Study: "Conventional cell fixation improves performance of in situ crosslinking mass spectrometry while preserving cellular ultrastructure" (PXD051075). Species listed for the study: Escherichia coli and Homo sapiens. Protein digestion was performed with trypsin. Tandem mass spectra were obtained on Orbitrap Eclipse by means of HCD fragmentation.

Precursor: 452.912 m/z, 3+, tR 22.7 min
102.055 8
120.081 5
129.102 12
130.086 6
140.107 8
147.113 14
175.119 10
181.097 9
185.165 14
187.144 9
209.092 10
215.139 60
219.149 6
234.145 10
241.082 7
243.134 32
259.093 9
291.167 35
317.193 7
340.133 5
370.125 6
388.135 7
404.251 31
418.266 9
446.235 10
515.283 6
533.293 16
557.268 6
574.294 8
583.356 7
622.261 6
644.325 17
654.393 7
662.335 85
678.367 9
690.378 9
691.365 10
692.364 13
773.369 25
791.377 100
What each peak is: y1 = 175.119, y3 = 317.193, y4 = 446.235, y5 = 574.294, b4 = 583.356, b5 = 654.393, y5-NH3 = 557.268, b3-NH3²⁺ = 219.149, immonium E = 102.055
Best match: LRK(prop)EAEQEAAR - 0.35
Observed mass: 1355.714 Da